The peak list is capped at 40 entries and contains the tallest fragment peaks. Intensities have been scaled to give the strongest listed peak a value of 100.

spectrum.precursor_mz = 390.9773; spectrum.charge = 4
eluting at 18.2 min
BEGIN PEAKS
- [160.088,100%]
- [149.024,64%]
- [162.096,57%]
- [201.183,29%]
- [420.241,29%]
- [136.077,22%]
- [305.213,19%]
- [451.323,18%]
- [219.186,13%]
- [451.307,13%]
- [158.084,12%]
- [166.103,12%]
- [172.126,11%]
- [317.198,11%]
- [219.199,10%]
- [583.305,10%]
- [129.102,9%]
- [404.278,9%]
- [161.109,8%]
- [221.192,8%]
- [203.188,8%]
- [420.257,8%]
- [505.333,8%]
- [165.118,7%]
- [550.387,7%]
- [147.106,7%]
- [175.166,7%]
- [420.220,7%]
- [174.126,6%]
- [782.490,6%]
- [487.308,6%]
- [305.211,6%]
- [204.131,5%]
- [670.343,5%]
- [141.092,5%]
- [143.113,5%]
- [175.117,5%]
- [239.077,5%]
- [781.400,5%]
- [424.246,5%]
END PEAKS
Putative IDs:
1. (itraq8)-DYSGQGVVK(itraq8): 99%
Molecular formula: C55[13C]14H113N17[15N]2O21
Precursor error: +2.1 ppm
Intensity explained: 19%
Bond coverage: 5 of 8
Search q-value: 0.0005
Species: Mus musculus
Neutral mass: 1559.880 Da
Fragment assignments: [(136.08, "Imm-Y"), (305.21, "whole tag"), (420.24, "b1"), (451.32, "y1"), (550.39, "y2"), (583.31, "b2"), (670.34, "b3")]

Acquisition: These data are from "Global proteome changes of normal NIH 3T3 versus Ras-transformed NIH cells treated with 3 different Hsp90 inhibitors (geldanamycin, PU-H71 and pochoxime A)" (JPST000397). Origin (species): Mus musculus. Sample details: material: cultured fibroblast cells; time: 24 h treatment; medium: DMEM with 10% fetal bovine serum; mixed in run: normal NIH-3T3 and Ras-transformed NIH-3T3 cells treated with vehicle (DMSO), geldanamycin, PU-H71 or pochoxime A. Protease for the digest: trypsin. Acquisition was done on TripleTOF 5600.